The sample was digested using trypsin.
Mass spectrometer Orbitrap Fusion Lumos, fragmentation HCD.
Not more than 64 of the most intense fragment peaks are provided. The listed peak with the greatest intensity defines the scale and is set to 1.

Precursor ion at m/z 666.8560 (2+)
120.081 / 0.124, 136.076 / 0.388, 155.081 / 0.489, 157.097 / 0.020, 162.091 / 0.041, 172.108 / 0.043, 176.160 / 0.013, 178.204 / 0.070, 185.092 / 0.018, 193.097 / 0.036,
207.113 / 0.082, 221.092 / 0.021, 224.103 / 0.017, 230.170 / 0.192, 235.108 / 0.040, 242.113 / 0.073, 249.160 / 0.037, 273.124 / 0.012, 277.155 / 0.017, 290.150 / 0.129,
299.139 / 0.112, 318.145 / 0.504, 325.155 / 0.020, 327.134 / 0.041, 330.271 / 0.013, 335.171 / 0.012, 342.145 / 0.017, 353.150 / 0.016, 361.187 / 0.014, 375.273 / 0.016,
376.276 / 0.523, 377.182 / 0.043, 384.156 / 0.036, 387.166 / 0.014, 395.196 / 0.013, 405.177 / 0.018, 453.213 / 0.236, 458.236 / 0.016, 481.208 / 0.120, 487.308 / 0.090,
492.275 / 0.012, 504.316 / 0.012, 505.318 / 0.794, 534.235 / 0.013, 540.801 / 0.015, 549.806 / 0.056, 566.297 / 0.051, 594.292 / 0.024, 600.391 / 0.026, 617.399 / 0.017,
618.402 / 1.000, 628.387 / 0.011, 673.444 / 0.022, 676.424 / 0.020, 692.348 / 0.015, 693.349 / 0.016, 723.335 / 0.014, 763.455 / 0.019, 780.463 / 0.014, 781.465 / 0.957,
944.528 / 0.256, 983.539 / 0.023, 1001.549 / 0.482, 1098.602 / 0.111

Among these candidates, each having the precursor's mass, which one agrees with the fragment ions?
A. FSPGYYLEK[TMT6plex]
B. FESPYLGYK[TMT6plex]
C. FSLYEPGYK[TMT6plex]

(A)

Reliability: 99%
Assigned peaks: immonium F at 120.081; immonium Y at 136.076; PG internal at 155.081; SP-CO internal at 157.097; SP internal at 185.092; GY-CO internal at 193.097; a2 at 207.113; GY internal at 221.092; SPG-H2O internal at 224.103; whole tag at 230.170; b2 at 235.108; SPG internal at 242.113; YL-CO internal at 249.160; YL internal at 277.155; YY-CO internal at 299.139; PGY internal at 318.145; YY internal at 327.134; y1 at 376.276; GYY internal at 384.156; SPGY internal at 405.177; PGYY internal at 481.208; y2-H2O at 487.308; y6-H2O 2+ at 492.275; y2 at 505.318; b5-H2O at 534.235; y7-H2O 2+ at 540.801; y7 2+ at 549.806; PGYYL internal at 594.292; y3-H2O at 600.391; y3 at 618.402; PGYYLE internal at 723.335; y4-H2O at 763.455; y4 at 781.465; y5 at 944.528; y6-H2O at 983.539; y6 at 1001.549; y7 at 1098.602